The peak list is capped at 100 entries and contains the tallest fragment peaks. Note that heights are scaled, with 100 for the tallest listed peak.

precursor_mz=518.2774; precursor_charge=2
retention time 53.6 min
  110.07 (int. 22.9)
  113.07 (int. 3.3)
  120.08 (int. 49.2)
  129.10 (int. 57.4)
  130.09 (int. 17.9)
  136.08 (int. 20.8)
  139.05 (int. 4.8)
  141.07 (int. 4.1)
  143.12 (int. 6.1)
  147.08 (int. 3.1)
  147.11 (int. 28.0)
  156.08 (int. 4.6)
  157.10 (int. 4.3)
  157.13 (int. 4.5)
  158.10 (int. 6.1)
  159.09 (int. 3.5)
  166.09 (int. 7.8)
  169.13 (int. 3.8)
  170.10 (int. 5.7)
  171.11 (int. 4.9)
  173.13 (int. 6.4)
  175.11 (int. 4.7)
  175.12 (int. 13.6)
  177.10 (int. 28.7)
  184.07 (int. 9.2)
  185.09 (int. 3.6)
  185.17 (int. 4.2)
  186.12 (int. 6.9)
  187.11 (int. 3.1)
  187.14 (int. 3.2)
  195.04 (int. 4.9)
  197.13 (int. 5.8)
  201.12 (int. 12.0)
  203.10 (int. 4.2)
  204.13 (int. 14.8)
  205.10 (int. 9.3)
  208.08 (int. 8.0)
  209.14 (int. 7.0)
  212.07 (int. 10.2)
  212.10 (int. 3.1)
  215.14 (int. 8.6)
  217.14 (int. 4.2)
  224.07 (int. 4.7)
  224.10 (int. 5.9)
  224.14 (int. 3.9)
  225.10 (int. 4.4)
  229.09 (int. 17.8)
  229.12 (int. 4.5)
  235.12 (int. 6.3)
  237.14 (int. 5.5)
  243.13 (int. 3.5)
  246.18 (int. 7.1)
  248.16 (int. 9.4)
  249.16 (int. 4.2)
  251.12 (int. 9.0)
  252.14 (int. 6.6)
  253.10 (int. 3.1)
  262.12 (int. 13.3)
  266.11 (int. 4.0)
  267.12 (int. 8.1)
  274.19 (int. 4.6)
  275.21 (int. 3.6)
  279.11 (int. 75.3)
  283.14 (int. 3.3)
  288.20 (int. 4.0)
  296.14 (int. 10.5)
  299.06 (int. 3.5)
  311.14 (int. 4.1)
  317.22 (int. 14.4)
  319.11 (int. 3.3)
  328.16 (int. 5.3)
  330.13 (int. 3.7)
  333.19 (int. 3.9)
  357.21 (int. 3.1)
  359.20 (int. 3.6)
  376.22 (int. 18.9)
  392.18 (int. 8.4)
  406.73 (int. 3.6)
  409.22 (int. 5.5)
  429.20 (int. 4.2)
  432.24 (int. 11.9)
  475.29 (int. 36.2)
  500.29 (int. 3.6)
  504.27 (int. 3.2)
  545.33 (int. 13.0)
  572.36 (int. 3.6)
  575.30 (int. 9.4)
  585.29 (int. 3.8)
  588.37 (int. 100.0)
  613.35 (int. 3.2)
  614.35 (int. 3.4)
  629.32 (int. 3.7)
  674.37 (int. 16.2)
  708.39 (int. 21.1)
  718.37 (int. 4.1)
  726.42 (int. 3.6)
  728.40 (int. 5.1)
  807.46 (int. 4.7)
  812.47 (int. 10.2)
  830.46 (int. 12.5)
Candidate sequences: {"NNVYIDLGK": "99%"}
Chemical formula: C46H74N12O15
Theoretical neutral mass: 1034.5397 Da
Precursor error: +0.6 ppm
Share of listed intensity explained: 25%
Backbone bonds with an ion: 7 of 8
Neutral mass: 1034.540 Da
Ion assignments:
ion	m/z
y1-H2O	129.10
y1-NH3	130.09
imm Y	136.08
y1	147.11
y2-H2O	186.12
y2-NH3	187.11
y2	204.13
b2-NH3	212.07
b2	229.09
b3-NH3	311.14
y3	317.22
b3	328.16
y4	432.24
y5	545.33
y6	708.39
y7	807.46
Another precursor seems to contribute: GFGVVAEEVK/2 at m/z 517.78, with b2 205.10, y2 246.18, b3 262.12, y4 504.27, y5 575.30, y6 674.37, y8 830.46

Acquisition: Peptides were generated by digestion with trypsin. Spectra were acquired by HCD fragmentation; the instrument was Orbitrap Exploris 480.